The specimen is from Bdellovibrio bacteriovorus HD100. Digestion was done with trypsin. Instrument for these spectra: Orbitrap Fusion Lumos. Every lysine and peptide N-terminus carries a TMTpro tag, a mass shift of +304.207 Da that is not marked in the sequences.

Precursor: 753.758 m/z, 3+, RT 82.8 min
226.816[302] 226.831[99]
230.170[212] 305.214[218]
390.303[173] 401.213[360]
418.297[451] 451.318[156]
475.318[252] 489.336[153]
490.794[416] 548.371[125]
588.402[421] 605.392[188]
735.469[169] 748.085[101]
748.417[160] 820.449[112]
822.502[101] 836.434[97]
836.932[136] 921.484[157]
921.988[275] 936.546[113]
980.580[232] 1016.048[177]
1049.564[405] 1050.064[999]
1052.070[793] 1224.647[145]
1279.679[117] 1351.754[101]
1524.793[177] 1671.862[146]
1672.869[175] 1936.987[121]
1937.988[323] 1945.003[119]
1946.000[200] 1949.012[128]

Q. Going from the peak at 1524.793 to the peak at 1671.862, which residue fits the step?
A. Delta = 147.069; match: phenylalanine (F) (residue mass 147.068).

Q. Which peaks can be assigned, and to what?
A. 401.213: y3+ +PER | 980.580: y5+ +FK | 490.794: y5++ | 1224.647: y7+ +ED | 1524.793: y10+ +SNV | 1671.862: y11+ +F | 836.434: y11++ | 921.484: y13++ +GI | 418.297: b1+ +L | 475.318: b2+ +G | 588.402: b3+ +I | 735.469: b4+ +F | 822.502: b5+ +S | 936.546: b6+ +N | 1279.679: b9+ +VED | 390.303: a1+ | 748.085: p-NH3+++ | 305.214: whole tag | 748.417: p-NH3+++ isotope | 836.932: y11++ isotope | 921.988: y13++ isotope | 1672.869: y11+ isotope

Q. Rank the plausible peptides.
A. LGIFSNVEDFKPER [high]

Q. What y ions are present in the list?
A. y3, y5, y7, y10, y11 and y13.

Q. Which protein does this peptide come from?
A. Uncharacterized protein (Bd0718, Q6MPX1), residues 185 to 198.